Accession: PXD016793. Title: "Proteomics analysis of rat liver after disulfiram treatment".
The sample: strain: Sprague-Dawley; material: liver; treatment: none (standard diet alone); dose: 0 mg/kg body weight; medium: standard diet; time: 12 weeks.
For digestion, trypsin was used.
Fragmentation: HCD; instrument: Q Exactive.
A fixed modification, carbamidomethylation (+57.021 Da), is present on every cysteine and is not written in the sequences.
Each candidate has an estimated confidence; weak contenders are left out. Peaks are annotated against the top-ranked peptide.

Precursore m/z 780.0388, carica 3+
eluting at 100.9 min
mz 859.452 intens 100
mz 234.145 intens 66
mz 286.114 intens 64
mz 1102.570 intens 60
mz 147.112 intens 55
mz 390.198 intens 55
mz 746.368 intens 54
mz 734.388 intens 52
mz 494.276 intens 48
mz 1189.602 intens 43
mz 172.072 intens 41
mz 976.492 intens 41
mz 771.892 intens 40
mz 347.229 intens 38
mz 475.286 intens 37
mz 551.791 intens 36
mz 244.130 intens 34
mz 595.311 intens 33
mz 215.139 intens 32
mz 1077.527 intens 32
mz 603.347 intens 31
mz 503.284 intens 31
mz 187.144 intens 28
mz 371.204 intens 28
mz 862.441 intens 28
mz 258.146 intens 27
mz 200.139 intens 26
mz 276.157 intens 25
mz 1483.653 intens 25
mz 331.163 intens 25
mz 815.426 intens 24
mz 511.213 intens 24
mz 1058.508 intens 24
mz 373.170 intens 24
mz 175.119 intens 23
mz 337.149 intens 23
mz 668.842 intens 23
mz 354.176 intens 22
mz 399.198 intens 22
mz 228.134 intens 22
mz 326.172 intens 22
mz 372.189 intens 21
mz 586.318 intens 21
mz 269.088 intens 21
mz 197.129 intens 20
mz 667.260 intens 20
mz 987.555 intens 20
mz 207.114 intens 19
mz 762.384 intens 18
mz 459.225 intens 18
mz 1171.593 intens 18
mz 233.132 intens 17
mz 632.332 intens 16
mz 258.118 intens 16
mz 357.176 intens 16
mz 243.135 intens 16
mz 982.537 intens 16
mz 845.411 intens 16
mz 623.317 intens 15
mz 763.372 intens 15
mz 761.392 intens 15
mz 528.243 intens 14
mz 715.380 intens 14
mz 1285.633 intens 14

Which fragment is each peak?
147.112 -> y1, 234.145 -> y2, 347.229 -> y3, 475.286 -> y4, 603.347 -> y5, 734.388 -> y6, 862.441 -> y7, 976.492 -> y8, 1077.527 -> y9, 1483.653 -> y13, 172.072 -> b2, 286.114 -> b3, 399.198 -> b4, 528.243 -> b5, 586.318 -> y5-NH3, 845.411 -> y7-NH3, 269.088 -> b3-NH3, 511.213 -> b5-NH3, 623.317 -> b6-H2O, 258.118 -> a3, 371.204 -> a4, 258.146 -> internal LGS, 357.176 -> internal NIE, 373.170 -> internal LGSD

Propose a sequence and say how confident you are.
GNNIEITLGSDM[Oxidation]TNQMQQLSK, 0.99

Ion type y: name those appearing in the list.
y1, y2, y3, y4, y5, y6, y7, y8, y9 and y13.

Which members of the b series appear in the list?
b2, b3, b4 and b5.

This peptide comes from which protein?
Alpha-aminoadipic semialdehyde synthase, mitochondrial (Aass, A2VCW9), residues 502 to 522; it is shared, with other genes numbering 1.

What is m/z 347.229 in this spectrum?
The identity of the m/z 347.229 peak is y3: the last 3 residues (LSK), charge 1+.